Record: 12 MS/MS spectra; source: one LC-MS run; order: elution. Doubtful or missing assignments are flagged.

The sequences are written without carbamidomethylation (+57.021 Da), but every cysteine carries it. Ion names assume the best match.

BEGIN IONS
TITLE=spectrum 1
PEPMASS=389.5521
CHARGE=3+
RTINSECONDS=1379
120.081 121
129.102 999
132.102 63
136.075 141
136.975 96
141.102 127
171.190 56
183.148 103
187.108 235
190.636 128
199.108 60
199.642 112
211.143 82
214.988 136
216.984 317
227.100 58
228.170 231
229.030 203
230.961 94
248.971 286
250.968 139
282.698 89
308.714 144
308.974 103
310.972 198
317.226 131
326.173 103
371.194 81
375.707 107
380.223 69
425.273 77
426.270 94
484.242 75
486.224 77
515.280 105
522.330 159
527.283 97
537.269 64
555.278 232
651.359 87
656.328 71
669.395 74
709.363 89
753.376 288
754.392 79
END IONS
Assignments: 187.108 y_2, 515.280 y_5, 371.194 y_7(2+), 228.170 b_2, 426.270 b_4, 211.143 b_2-17
First choice: KVPTPEKEAPA (highly likely, 90%)
Chemical formula: C52H87N13O17
Monoisotopic mass: 1165.6343 Da
Source protein: Neurofilament heavy polypeptide (NEFH, P12036)

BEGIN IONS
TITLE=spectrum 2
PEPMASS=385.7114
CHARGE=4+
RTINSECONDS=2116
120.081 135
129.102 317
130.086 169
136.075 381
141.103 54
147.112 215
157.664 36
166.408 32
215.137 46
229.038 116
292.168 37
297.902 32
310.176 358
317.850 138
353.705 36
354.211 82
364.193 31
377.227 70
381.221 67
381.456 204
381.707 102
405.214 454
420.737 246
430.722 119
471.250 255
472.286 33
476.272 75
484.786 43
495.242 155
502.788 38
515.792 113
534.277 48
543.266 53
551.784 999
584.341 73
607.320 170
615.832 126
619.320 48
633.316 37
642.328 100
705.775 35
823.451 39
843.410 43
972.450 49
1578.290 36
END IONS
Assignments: none made
First choice: unidentified

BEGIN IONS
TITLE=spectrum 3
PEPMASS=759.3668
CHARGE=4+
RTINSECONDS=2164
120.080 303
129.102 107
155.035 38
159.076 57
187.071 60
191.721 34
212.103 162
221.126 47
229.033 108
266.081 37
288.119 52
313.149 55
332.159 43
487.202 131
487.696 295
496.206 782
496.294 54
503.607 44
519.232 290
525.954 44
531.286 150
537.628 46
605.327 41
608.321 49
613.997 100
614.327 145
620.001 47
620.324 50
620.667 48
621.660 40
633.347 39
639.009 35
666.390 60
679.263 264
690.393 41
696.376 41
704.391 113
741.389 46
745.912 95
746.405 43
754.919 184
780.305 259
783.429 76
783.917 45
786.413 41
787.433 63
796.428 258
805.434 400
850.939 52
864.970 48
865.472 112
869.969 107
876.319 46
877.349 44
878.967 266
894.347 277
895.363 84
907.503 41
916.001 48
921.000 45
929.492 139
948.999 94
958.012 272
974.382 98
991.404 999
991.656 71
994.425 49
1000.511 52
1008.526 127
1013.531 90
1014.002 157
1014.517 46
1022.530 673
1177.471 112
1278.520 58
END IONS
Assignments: 266.081 y_2, 519.232 y_4, 679.263 y_5, 780.305 y_6, 894.347 y_7, 991.404 y_8, 496.206 y_8(2+), 1177.471 y_10, 1278.520 y_11, 221.126 b_5(2+), 666.390 b_7, 907.503 b_10, 704.391 b_15(2+), 754.919 b_16(2+), 503.607 b_16(3+), 805.434 b_17(2+), 878.967 b_18(2+), 929.492 b_19(2+), 620.001 b_19(3+), 958.012 b_20(2+), 639.009 b_20(3+), 1022.530 b_21(2+), 974.382 y_8-17, 487.202 y_8-18(2+), 487.696 y_8-17(2+), 745.912 b_16-18(2+), 746.405 b_16-17(2+), 796.428 b_17-18(2+), 869.969 b_18-18(2+), 948.999 b_20-18(2+), 1013.531 b_21-18(2+), 1014.002 b_21-17(2+), 159.076 internal-AS, 187.071 internal-GE, 212.103 internal-PN, 288.119 internal-TGE, 313.149 internal-PNT, 120.080 Imm-F
First choice: KASGPPKGPSRASSVTTFTGEPNTCPRCS (almost certain, 99%)
Chemical formula: C125H204N40O44S2
Monoisotopic mass: 3033.4397 Da
Source protein: Cysteine-rich protein 2 (CRIP2, P52943)

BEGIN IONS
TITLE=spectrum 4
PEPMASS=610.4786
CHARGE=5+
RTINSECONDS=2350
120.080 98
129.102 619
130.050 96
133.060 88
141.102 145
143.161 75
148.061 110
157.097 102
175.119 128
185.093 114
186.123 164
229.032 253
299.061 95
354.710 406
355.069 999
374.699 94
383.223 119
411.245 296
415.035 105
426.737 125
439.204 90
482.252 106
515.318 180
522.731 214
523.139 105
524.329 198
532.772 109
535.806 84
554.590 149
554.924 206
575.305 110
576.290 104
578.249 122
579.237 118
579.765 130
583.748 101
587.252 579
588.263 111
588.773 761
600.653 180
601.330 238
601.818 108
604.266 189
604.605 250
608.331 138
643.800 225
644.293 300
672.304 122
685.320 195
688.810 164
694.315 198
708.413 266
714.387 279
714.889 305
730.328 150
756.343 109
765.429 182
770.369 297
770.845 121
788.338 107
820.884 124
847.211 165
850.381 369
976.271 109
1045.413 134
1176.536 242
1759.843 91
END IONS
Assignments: 148.061 y_1, 1176.536 y_10, 588.773 y_10(2+), 688.810 y_12(2+), 554.590 y_15(3+), 588.263 y_16(3+), 788.338 b_6, 522.731 b_8(2+), 587.252 b_9(2+), 643.800 b_10(2+), 694.315 b_11(2+), 130.050 y_1-18, 579.765 y_10-18(2+), 644.293 y_11-18(2+), 730.328 y_13-18(2+), 578.249 b_9-18(2+), 685.320 b_11-18(2+), 120.080 Imm-F, 554.924 y_15(3+) isotope
First choice: KMEFHDQQELTPSTAEPSDQKEKESE (highly likely, 90%)
Chemical formula: C127H198N34O51S
Monoisotopic mass: 3047.3666 Da
Source protein: Microtubule-associated protein 2 (MAP2, P11137)

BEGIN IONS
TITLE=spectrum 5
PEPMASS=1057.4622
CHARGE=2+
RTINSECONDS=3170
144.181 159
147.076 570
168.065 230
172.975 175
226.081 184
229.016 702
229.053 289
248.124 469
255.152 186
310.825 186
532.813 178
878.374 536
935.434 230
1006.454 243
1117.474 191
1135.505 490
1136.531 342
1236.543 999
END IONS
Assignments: 147.076 y_1, 248.124 y_2, 878.374 y_8, 935.434 b_7, 1006.454 b_8, 1135.505 b_9, 1236.543 b_10
First choice: KICEQFEAETPTDSETTQ (highly likely, 90%)
Chemical formula: C87H136N22O37S
Monoisotopic mass: 2112.9157 Da
Source protein: Peroxisomal biogenesis factor 19 (PEX19, P40855)

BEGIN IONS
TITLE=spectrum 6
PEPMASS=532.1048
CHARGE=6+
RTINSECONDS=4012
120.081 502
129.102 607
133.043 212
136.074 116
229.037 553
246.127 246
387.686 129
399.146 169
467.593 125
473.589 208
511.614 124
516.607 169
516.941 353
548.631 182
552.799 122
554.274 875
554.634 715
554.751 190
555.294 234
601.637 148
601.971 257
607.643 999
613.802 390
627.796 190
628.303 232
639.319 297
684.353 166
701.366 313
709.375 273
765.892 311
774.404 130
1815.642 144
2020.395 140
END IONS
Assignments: 552.799 y_8(2+), 473.589 y_11(3+), 774.404 y_12(2+), 516.607 y_12(3+), 607.643 y_14(3+), 709.375 b_6, 554.274 b_10(2+), 627.796 b_11(2+), 684.353 b_12(2+), 701.366 y_11-17(2+), 765.892 y_12-17(2+), 555.294 b_5-17, 120.081 Imm-F, 133.043 Imm-C(cam), 628.303 b_11(2+) isotope
First choice: KCGIIHPGEDFLCLEGKEFNRRIRNE (highly likely, 90%)
Chemical formula: C137H219N43O41S2
Monoisotopic mass: 3186.5815 Da
Source protein: Plasma membrane calcium-transporting ATPase 2 (ATP2B2, Q01814)

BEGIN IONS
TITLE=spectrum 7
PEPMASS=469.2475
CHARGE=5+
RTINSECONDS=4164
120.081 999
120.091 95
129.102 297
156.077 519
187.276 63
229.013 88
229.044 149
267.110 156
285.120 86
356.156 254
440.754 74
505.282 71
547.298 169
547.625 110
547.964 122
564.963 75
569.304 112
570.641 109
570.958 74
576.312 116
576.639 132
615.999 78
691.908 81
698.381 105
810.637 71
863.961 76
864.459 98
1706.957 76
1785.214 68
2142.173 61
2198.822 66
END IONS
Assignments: 156.077 y_1, 285.120 y_2, 356.156 y_3, 129.102 b_2(2+), 547.298 b_14(3+), 863.961 b_15(2+), 576.312 b_15(3+), 267.110 y_2-18, 120.081 Imm-F, 864.459 b_15(2+) isotope
First choice: KKDIIKFLQEHGSDSFLAEH (highly likely, 90%)
Chemical formula: C106H164N28O32
Monoisotopic mass: 2341.2066 Da
Source protein: Peptidyl-prolyl cis-trans isomerase FKBP3 (FKBP3, Q00688)

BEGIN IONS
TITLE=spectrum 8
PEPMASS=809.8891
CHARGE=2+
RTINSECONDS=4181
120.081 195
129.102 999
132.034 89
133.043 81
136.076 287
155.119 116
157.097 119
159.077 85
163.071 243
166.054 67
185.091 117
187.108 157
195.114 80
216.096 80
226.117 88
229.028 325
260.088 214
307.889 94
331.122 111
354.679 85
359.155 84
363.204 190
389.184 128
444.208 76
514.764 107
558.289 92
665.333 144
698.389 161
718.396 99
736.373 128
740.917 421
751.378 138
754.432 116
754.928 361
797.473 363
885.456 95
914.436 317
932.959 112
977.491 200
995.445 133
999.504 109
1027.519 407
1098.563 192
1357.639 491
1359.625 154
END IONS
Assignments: 163.071 y_2, 363.204 b_3, 751.378 b_7, 914.436 b_8, 1027.519 b_9, 1098.563 b_10, 1357.639 b_13, 359.155 y_4-18, 216.096 internal-ASG, 260.088 internal-SGD, 331.122 internal-ASGD, 389.184 internal-PSGF, 120.081 Imm-F, 136.076 Imm-Y
First choice: KYAPSGFYIASGDVSG (highly likely, 90%)
Chemical formula: C74H107N17O24
Monoisotopic mass: 1617.7675 Da
Source protein: WD repeat-containing protein 1 (WDR1, O75083)

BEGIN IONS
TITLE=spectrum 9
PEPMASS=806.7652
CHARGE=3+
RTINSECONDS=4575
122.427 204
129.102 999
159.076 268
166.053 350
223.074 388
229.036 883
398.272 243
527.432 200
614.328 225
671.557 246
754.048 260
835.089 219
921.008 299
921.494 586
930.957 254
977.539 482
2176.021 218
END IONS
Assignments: 166.053 y_1, 223.074 y_2, 398.272 b_4, 921.008 b_17(2+), 977.539 b_18(2+), 159.076 y_2-64
First choice: KGVITVKDGKTLNDELEIIEGM[Oxidation] (about even, 60%)

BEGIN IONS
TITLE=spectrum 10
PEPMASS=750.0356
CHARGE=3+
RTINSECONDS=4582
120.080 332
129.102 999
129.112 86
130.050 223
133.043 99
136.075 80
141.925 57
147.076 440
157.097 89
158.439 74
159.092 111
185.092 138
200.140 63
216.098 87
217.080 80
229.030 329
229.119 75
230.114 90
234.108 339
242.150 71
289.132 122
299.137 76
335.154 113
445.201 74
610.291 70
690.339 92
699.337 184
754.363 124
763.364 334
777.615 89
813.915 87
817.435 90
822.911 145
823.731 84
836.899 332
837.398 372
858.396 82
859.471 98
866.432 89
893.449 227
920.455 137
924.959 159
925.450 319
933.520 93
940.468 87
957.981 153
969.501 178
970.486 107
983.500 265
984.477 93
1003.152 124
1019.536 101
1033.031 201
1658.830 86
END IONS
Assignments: 147.076 y_1, 234.108 y_2, 335.154 y_3, 289.132 b_2, 699.337 b_13(2+), 763.364 b_14(2+), 836.899 b_15(2+), 893.449 b_16(2+), 130.050 y_1-17, 216.098 y_2-18, 217.080 y_2-17, 445.201 y_4-18, 920.455 y_8-18, 866.432 y_15-17(2+), 690.339 b_13-18(2+), 754.363 b_14-18(2+), 129.102 internal-GV-28, 157.097 internal-GV, 230.114 internal-QT, 242.150 internal-LQ, 120.080 Imm-F, 129.112 Imm-R, 133.043 Imm-C(cam), 159.092 Imm-W, 837.398 b_15(2+) isotope
First choice: KCPGGRNPWTGVSQFLQTSQ (highly likely, 90%)
Chemical formula: C97H150N30O30S
Monoisotopic mass: 2247.0855 Da
Source protein: Ethanolamine-phosphate cytidylyltransferase (PCYT2, Q99447)

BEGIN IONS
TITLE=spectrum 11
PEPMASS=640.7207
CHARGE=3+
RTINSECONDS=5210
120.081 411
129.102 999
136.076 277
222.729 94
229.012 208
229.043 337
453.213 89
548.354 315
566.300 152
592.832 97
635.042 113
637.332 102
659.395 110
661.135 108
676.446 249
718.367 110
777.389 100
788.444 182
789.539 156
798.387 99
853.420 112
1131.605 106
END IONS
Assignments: 548.354 y_4, 676.446 y_5, 789.539 y_6, 659.395 b_5, 788.444 b_6, 1131.605 b_9, 635.042 precursor-17(3+), 120.081 Imm-F
First choice: KRNFLELTELKFILR (highly likely, 90%)
Chemical formula: C90H150N24O22
Monoisotopic mass: 1919.1357 Da
Source protein: V-type proton ATPase 116 kDa subunit a 1 (ATP6V0A1, Q93050)

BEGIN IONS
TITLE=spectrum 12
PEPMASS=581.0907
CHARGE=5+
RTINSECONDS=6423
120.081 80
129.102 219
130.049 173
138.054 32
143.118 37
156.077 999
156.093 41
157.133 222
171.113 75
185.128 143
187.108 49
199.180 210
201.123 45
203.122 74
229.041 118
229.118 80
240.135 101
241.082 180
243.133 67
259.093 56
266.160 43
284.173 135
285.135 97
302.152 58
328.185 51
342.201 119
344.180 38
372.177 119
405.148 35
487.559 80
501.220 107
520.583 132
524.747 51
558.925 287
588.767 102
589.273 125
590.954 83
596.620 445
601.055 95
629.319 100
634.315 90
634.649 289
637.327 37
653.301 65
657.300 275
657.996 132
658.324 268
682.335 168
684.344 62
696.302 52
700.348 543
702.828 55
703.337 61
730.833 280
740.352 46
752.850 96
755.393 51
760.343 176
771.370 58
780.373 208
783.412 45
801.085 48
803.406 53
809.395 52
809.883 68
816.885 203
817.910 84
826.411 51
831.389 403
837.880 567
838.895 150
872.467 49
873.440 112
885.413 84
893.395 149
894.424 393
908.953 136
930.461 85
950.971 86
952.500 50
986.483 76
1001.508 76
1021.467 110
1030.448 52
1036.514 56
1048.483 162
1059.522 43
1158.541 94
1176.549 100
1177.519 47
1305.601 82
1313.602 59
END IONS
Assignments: 156.077 y_1, 284.173 y_2, 885.413 y_8, 1048.483 y_9, 524.747 y_9(2+), 1176.549 y_10, 588.767 y_10(2+), 1313.602 y_11, 657.300 y_11(2+), 730.833 y_12(2+), 487.559 y_12(3+), 780.373 y_13(2+), 520.583 y_13(3+), 837.880 y_14(2+), 558.925 y_14(3+), 894.424 y_15(2+), 596.620 y_15(3+), 950.971 y_16(2+), 634.315 y_16(3+), 986.483 y_17(2+), 657.996 y_17(3+), 801.085 y_21(3+), 130.049 b_1, 259.093 b_2, 372.177 b_3, 501.220 b_4, 629.319 b_5, 700.348 b_6, 831.389 b_7, 930.461 b_8, 1001.508 b_9, 873.440 b_23(3+), 266.160 y_2-18, 1158.541 y_10-18, 771.370 y_13-18(2+), 241.082 b_2-18, 682.335 b_6-18, 344.180 a_3, 143.118 internal-VA-28, 157.133 internal-AL-28, 171.113 internal-VA, 185.128 internal-AL, 201.123 internal-ID-28, 229.118 internal-ID, 243.133 internal-EL, 285.135 internal-FH, 302.152 internal-AMV, 328.185 internal-IDV, 342.201 internal-LID, 120.081 Imm-F, 589.273 y_10(2+) isotope, 658.324 y_17(3+) isotope
First choice: [Acetyl]-SELEKAMVALIDVFHQYSGREGDKH (almost certain, 99%)
Chemical formula: C127H197N35O41S
Monoisotopic mass: 2900.4127 Da
Source protein: Protein S100-B (S100B, P04271)

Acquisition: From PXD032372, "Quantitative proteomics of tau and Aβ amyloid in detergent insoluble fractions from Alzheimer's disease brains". The biological source of the sample is Homo sapiens. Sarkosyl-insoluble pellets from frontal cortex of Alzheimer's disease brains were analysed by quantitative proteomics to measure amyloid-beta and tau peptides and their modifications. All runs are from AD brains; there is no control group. The sample: material: frontal cortex; clinical group: Alzheimer's disease. Enzyme used for proteolysis: Lys-N. Tandem mass spectra were obtained on Orbitrap Eclipse by means of HCD fragmentation.